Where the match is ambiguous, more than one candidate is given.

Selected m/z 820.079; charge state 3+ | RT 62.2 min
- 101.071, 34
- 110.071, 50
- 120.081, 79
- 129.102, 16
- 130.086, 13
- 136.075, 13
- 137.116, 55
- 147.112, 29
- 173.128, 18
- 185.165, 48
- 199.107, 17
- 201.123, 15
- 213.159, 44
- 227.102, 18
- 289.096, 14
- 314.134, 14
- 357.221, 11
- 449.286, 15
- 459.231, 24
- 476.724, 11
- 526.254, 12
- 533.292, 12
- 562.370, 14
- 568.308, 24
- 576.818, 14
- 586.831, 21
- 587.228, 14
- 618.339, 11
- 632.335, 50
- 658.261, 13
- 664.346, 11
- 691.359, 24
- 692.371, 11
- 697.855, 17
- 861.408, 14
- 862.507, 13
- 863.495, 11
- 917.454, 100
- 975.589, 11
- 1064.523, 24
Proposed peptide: LVVHLYHLC(cam)QMFPESASDAIK (very high)
Chemical formula: C111H172N28O31S2; Matched intensity: 73%; From protein: Nucleolar protein 14 (NOP14, P78316); Organism: Homo sapiens; Precursor neutral mass: 2457.215 Da; Stretches of unproven order: L1-V2, V3-H4, Y6-C9, P13-E14, S15-A16, S17-I20
Peak assignments: y_9 at 917.45 | Imm-F at 120.08 | b_10^2 at 632.34 | Imm-H at 110.07 | a_2 at 185.17 | b_2 at 213.16 | Imm-Q at 101.07 | y_1 at 147.11 | y_7 at 691.36 | b_9^2 at 568.31 | y_10 at 1064.52 | y_9^2 at 459.23 | int PE at 227.10 | b_11^2 at 697.86 | int PE-CO at 199.11 | y_1-H2O at 129.10 | b_4 at 449.29 | int PESASD at 587.23 | b_5 at 562.37 | int C(cam)Q at 289.10 | int PES at 314.13 | y_1-NH3 at 130.09 | Imm-Y at 136.08 | y_5 at 533.29

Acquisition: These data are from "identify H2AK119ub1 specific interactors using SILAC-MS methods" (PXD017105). In terms of species, the sample is from Homo sapiens. Conditions of this sample: strain: HEK293T; material: nuclear extract pull-down; extract: mononucleosome pull-down, in-gel digest; bait: H2AK119ub1 mononucleosome and unmodified H2A mononucleosome mixed. Protease: trypsin. The instrument was Q Exactive, and the fragmentation method was HCD.